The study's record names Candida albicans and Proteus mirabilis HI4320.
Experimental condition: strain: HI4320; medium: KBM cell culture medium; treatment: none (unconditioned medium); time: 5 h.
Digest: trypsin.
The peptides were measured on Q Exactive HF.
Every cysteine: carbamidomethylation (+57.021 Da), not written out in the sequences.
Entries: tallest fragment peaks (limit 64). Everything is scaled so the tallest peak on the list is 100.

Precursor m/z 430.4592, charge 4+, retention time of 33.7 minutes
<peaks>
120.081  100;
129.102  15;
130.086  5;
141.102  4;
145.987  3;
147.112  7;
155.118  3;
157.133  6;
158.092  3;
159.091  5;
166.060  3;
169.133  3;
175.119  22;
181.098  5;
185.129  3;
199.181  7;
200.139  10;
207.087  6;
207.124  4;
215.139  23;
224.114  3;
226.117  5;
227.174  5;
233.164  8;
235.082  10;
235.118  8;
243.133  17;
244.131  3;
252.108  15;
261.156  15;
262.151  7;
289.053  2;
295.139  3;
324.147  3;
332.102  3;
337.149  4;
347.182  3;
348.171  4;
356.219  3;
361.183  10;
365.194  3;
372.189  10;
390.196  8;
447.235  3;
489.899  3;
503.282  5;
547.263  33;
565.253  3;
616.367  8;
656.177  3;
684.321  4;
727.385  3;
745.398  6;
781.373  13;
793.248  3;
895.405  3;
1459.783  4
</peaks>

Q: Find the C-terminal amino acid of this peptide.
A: Arginine, symbol R.

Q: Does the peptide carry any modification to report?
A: No reportable modification.

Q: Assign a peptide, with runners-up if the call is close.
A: {"FLNHNPTNPHWADR": "near certain, 99%"}

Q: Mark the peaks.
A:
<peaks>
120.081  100 [imm F];
129.102  15 [unassigned];
130.086  5 [unassigned];
141.102  4 [unassigned];
145.987  3 [unassigned];
147.112  7 [unassigned];
155.118  3 [unassigned];
157.133  6 [unassigned];
158.092  3 [y1-17];
159.091  5 [imm W];
166.060  3 [unassigned];
169.133  3 [unassigned];
175.119  22 [y1];
181.098  5 [unassigned];
185.129  3 [unassigned];
199.181  7 [unassigned];
200.139  10 [unassigned];
207.087  6 [unassigned];
207.124  4 [PH-28 internal];
215.139  23 [unassigned];
224.114  3 [NH-28 internal];
226.117  5 [unassigned];
227.174  5 [unassigned];
233.164  8 [a2];
235.082  10 [unassigned];
235.118  8 [PH internal];
243.133  17 [unassigned];
244.131  3 [unassigned];
252.108  15 [NH internal];
261.156  15 [unassigned];
262.151  7 [unassigned];
289.053  2 [unassigned];
295.139  3 [unassigned];
324.147  3 [HW internal];
332.102  3 [unassigned];
337.149  4 [unassigned];
347.182  3 [unassigned];
348.171  4 [unassigned];
356.219  3 [unassigned];
361.183  10 [y3];
365.194  3 [LNH internal];
372.189  10 [unassigned];
390.196  8 [unassigned];
447.235  3 [unassigned];
489.899  3 [unassigned];
503.282  5 [unassigned];
547.263  33 [y4];
565.253  3 [unassigned];
616.367  8 [unassigned];
656.177  3 [unassigned];
684.321  4 [y5];
727.385  3 [unassigned];
745.398  6 [unassigned];
781.373  13 [y6];
793.248  3 [unassigned];
895.405  3 [unassigned];
1459.783  4 [unassigned]
</peaks>

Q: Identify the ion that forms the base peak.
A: Identity of m/z 120.081: imm F - the immonium ion of phenylalanine.

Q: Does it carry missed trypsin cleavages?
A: Missed cleavages: none.

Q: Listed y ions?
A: y1, y3, y4, y5 and y6.

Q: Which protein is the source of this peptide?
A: Transketolase (tktA, B4EUH6, Proteus mirabilis), residues 44 to 57.